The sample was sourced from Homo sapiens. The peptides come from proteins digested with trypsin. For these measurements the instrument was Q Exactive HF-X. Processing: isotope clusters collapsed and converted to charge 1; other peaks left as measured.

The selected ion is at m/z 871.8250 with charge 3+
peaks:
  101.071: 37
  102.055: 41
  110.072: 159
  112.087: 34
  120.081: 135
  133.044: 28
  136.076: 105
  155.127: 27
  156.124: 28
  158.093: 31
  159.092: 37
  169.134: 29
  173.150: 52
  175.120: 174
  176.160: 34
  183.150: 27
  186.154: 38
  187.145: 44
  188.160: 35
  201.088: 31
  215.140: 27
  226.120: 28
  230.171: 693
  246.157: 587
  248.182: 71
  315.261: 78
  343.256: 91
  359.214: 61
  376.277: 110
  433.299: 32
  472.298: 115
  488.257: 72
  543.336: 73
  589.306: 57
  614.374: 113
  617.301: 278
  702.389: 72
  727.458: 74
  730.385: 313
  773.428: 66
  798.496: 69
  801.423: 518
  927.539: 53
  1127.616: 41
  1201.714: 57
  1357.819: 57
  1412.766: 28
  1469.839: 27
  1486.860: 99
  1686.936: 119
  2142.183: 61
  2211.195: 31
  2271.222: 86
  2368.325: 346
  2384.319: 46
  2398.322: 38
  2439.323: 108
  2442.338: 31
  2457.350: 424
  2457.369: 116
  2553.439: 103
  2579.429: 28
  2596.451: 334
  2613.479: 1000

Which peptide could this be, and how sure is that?
[TMT6plex]-LEAAIAEAEERGELALK[TMT6plex]DAR (0.99)

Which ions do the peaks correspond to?
mz,ion
102.055,immonium E
112.087,immonium R-NH3
158.093,y1-NH3
175.120,y1
230.171,tag ion
246.157,y2
315.261,a1
343.256,b1
472.298,b2
543.336,b3
614.374,b4
727.458,b5
798.496,b6
927.539,b7
1127.616,b9
1201.714,y9
1357.819,y10
1412.766,b11
1469.839,y11-NH3
1486.860,y11
1686.936,y13
2142.183,y18
2271.222,y19
2368.325,b18
2613.479,precursor